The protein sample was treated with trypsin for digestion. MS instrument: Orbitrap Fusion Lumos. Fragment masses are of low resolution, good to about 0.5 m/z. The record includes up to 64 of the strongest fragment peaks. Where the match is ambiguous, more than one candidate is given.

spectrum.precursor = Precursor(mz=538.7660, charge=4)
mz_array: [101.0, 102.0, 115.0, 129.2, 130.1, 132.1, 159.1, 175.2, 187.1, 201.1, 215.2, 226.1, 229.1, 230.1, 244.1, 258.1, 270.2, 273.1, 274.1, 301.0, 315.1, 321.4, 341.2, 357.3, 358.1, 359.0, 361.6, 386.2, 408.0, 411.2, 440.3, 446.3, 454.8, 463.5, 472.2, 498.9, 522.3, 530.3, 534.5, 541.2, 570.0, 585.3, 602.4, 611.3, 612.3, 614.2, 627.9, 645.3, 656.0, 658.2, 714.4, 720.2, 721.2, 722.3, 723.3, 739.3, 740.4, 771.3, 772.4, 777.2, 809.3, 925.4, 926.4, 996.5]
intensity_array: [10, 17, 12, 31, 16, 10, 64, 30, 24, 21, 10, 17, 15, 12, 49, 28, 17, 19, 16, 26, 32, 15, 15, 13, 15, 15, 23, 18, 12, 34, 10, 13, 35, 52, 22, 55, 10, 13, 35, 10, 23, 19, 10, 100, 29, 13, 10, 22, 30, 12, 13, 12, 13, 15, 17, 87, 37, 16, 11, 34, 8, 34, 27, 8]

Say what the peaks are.
- y1 +R, 175.2
- y2 +V, 274.1
- y3 +H, 411.2
- y5 +AE, 611.3
- y6 +Q, 739.3
- y7 +W, 925.4
- y7^2+, 463.5
- y8 +A, 996.5
- y12^2+, 656.0
- b2 +LD, 229.1
- b3 +K, 357.3
- b4 +D, 472.2
- b5 +L, 585.3
- b6 +E, 714.4
- b7^2+ +G, 386.2
- b13^2+, 614.2
- y4-H2O, 522.3
- y6-NH3, 722.3
- a2, 201.1
- y8^2+ or b10-H2O^2+, 498.9
- y10^2+ or b12-H2O^2+, 570.0
- b7 or b15^2+, 771.3
- W immonium, 159.1
- y5 isotope, 612.3
- y6 isotope, 740.4

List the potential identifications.
* LDKDLEGAGDAAAWQAEHVR	confident, 99%

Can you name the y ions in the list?
y1, y2, y3, y5, y6, y7, y8 and y12.